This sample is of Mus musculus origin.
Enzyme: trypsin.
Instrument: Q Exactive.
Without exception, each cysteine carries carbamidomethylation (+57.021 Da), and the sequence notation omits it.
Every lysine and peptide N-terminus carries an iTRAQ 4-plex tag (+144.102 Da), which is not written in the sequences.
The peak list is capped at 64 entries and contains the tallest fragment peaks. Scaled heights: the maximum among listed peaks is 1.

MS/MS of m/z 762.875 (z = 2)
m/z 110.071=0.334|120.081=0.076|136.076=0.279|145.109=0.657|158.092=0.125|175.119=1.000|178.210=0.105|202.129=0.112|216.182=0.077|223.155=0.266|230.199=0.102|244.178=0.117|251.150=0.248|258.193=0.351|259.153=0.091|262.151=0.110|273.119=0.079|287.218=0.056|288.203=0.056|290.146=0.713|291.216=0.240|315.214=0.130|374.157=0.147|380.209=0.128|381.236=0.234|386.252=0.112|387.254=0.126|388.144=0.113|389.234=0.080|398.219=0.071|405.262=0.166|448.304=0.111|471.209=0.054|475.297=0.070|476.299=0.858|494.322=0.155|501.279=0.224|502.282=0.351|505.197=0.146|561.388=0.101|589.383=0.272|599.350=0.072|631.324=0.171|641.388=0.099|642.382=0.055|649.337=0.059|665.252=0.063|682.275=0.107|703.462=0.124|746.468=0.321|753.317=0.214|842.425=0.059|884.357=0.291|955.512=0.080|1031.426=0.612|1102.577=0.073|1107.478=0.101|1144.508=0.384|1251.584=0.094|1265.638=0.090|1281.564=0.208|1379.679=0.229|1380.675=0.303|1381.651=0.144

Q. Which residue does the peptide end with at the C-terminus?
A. Arginine [R].

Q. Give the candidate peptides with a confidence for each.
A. VHLFMAGGYDDR
Certainty: 99%
Competing matches: none in contention

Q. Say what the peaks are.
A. 175.119 (y(1)); 290.146 (y(2)); 145.109 (intact tag); 1031.426 (y(9)); 1144.508 (y(10)); 110.071 (immonium H); 884.357 (y(8)); 136.076 (immonium Y); 223.155 (int. HL-CO); 251.150 (int. HL); 381.236 (b(2)); 753.317 (y(7)); 1281.564 (y(11)); 494.322 (b(3)); 158.092 (y(1)-NH3); 244.178 (b(1)); 388.144 (y(3)-NH3); 682.275 (y(6)); 641.388 (b(4)); 273.119 (y(2)-NH3); 216.182 (a(1)); 120.081 (immonium F); 398.219 (int. HLF); 665.252 (y(6)-NH3)

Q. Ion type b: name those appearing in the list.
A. b1, b2, b3 and b4.

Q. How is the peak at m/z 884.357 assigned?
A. The peak at m/z 884.357 is assigned to y(8), which represents the last 8 residues (MAGGYDDR), charge 1+.